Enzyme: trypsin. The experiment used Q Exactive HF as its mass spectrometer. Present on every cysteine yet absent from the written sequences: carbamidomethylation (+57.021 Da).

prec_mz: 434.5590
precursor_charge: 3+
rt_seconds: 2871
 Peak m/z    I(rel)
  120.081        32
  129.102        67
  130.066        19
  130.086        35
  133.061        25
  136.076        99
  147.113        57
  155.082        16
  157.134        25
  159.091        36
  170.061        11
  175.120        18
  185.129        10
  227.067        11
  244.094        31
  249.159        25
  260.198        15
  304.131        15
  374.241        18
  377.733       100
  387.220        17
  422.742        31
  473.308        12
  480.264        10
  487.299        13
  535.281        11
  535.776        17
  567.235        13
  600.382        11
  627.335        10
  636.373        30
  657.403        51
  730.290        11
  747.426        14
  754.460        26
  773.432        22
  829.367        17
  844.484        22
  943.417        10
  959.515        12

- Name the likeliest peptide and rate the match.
  VDQWHYVNLK
Confidence: near certain, 99%

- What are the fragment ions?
  y1 +K at 147.113, y2 +L at 260.198, y3 +N at 374.241, y4 +V at 473.308, y5 +Y at 636.373, y6 +H at 773.432, y6^2 at 387.220, y7 +W at 959.515, y7^2 at 480.264, b6 at 829.367, y1-H2O at 129.102, y1-NH3 at 130.086, y8-NH3^2 at 535.776, int(DQWH) at 567.235, immonium Y at 136.076, immonium W at 159.091

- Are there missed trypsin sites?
  No site was missed.

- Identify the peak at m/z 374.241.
  Ion: y3. m/z: 374.241. Corresponds to the last 3 residues (NLK), charge 1+.

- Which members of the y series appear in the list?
  y1, y2, y3, y4, y5, y6 and y7.